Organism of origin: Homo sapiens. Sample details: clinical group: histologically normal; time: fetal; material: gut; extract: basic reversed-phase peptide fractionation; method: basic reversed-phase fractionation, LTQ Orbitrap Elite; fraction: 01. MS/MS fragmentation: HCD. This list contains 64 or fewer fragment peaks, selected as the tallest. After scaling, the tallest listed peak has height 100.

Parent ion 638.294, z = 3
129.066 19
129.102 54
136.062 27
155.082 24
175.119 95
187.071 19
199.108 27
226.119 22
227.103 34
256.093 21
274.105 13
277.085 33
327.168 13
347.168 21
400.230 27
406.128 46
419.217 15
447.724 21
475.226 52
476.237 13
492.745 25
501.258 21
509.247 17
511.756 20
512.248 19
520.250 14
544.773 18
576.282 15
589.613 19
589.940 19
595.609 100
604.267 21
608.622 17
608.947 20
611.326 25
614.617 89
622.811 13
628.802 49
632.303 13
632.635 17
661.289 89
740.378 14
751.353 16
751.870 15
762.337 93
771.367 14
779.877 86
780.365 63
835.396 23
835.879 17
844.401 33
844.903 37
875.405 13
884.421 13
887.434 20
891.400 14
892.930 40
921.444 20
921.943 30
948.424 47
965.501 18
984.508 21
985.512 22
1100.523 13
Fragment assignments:
m/z 175.119: y1
m/z 347.168: y3
m/z 475.226: y4
m/z 604.267: y5
m/z 661.289: y6
m/z 762.337: y7
m/z 751.353: y14^2+
m/z 595.609: y17^3+
m/z 614.617: y18^3+
m/z 129.066: b2
m/z 226.119: b3
m/z 511.756: b11^2+
m/z 835.879: y16-NH3^2+
m/z 611.326: internal PRGDKG
Possible peptides: {"AGPQ[+0.9840]GPRGDKGETGEQGDR": 0.98}
PTMs: deamidation on Q4
Calculated monoisotopic mass: 1911.8671 Da
Explained intensity: 35%
Bond coverage: 11 of 18
Protein: Collagen alpha-1(I) chain (COL1A1, P02452)
Protein positions: 1087-1105
Observed mass: 1911.860 Da
Order not shown by the fragments: Q4-G5, P6-G11, G17-D18